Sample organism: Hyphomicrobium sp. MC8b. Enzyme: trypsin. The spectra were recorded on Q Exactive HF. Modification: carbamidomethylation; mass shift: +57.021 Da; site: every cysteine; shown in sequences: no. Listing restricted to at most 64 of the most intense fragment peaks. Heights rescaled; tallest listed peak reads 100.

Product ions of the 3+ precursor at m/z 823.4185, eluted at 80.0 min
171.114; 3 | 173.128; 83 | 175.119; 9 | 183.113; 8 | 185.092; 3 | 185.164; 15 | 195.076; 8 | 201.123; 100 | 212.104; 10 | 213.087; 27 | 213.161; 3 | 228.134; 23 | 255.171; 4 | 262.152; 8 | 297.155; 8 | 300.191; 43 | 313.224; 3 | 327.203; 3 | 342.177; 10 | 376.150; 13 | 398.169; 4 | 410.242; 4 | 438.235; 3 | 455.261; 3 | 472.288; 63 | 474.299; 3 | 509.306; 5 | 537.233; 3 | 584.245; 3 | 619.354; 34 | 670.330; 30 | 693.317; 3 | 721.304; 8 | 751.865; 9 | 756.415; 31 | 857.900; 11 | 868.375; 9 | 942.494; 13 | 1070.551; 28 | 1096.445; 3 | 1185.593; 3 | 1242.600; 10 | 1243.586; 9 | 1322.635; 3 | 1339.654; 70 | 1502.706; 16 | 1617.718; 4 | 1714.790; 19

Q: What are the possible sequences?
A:
1) TVVIGGLNPDYPGDQWHFPLSR (prob. 99%)

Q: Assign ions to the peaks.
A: {"b2": 201.123, "a2": 173.128, "y11": 1339.654, "y4": 472.288, "b3": 300.191, "y5": 619.354, "y6": 756.415, "y11++": 670.330, "y8": 1070.551, "PD internal": 213.087, "y4-NH3++": 228.134, "y14": 1714.790, "y12": 1502.706, "VI-CO internal": 185.164, "PDY internal": 376.150, "y7": 942.494, "y14++": 857.900, "NP internal": 212.104, "GGLN internal": 342.177, "y10": 1242.600, "y12++": 751.865, "y1": 175.119, "b2-H2O": 183.113, "PGDQWH internal": 721.304, "y2": 262.152, "b6-H2O": 509.306, "PGDQ internal": 398.169, "y4-NH3": 455.261, "PD-CO internal": 185.092, "IG internal": 171.114, "VIGG internal": 327.203, "PGDQW internal": 584.245, "y11-NH3": 1322.635, "VI internal": 213.161}

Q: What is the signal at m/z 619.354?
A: Ion y5 is the peak at m/z 619.354: the last 5 residues (FPLSR), charge 1+.

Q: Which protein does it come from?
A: Beta-methylmalyl-CoA/L-malyl-CoA lyase (SAMN04488557_3113, A0A1I7NRV7, Hyphomicrobium facile), residues 179 to 200; it is shared, with other genes numbering 1.